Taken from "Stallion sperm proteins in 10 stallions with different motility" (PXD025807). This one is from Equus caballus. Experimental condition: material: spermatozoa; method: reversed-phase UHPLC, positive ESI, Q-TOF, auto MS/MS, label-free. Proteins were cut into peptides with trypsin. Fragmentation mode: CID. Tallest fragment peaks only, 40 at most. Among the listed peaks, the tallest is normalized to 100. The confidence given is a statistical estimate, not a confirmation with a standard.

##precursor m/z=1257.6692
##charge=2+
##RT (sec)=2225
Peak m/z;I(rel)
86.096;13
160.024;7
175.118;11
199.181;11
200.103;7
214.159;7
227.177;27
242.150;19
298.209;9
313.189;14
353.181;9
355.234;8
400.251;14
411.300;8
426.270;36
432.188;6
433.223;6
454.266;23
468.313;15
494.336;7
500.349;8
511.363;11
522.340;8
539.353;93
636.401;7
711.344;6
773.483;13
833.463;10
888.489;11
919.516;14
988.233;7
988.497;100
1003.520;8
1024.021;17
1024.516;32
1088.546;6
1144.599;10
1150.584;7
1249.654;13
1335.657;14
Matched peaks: 175.118: y1 +R, 500.349: y4 +LLV, 773.483: y6 +LC[Carbamidomethyl], 888.489: y7 +D, 1003.520: y8 +D, 1150.584: y9 +F, 1335.657: y11 +NA, 988.497: y17(2+), 1024.021: y18(2+) +A, 1144.599: y20(2+) +IQ, 227.177: b2 +LL, 468.313: b4 +IQ, 539.353: b5 +A, 636.401: b6 +P, 919.516: b9 +PGE, 199.181: a2, 200.103: internal QA, 242.150: internal IQ, 355.234: internal LIQ, 426.270: internal LIQA, 86.096: imm L/I, 1024.516: y18(2+) M+1
Proposed sequence: LLIQAPPGEFLNAFDDLC[Carbamidomethyl]LLVR, 0.99
Modified residues: carbamidomethylation on C18
Elemental formula: C116H184N28O32S
Explained intensity: 74%
Cleavages seen: 12 of 21
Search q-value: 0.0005
Protein match: F-actin-capping protein subunit alpha (LOC111773936, A0A3Q2HB92)
Measured neutral mass: 2513.324 Da
Order not fixed by the main ion series: I3-Q4, P7-E9, F10-L11, N12-A13, L17-C18, L19-V21